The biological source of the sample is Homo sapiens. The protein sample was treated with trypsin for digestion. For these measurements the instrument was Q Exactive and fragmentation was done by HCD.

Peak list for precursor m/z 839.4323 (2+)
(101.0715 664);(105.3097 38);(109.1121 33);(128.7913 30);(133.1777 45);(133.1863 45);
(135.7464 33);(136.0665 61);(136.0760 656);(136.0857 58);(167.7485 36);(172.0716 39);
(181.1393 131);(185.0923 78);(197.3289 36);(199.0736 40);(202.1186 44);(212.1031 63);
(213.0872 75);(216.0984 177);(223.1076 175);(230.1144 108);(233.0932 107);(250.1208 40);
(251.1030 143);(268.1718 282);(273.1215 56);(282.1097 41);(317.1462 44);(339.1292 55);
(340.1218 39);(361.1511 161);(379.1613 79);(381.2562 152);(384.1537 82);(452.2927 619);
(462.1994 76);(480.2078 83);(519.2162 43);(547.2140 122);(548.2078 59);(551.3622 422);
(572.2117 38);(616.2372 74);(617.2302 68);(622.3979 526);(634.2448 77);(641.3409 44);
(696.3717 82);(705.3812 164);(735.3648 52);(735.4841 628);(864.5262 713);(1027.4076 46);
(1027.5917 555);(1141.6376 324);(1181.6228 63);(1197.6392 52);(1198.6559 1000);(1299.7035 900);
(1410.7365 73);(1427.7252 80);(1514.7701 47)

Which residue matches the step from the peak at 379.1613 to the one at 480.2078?
Here the gap is 101.0465, a match for threonine (T) with its residue mass of 101.0477.

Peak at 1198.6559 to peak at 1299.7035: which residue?
With a residue mass of 101.0477, threonine (T) matches the gap of 101.0476.

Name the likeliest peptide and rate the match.
YSQTGNYELAVALSR(+6.02)
P(correct): 0.99
Runners-up: none

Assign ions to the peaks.
181.1393 y1
268.1718 y2
381.2562 y3
452.2927 y4
551.3622 y5
622.3979 y6
735.4841 y7
864.5262 y8
1027.5917 y9
1141.6376 y10
1198.6559 y11
1299.7035 y12
251.1030 b2
379.1613 b3
480.2078 b4
1181.6228 y11-NH3
1410.7365 y13-NH3
705.3812 y13-H2O 2+
233.0932 b2-H2O
361.1511 b3-H2O
462.1994 b4-H2O
519.2162 b5-H2O
634.2448 b6-NH3
223.1076 a2
172.0716 int. GN
202.1186 int. QT-CO
212.1031 int. QT-H2O
216.0984 int. SQ
230.1144 int. QT
273.1215 int. TGN
317.1462 int. SQT
101.0715 imm. Q
136.0760 imm. Y

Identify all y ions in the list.
y1, y2, y3, y4, y5, y6, y7, y8, y9, y10, y11 and y12.

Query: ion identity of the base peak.
The peak at m/z 1198.6559 comes from y11, that is, the last 11 residues (GNYELAVALSR), charge 1+.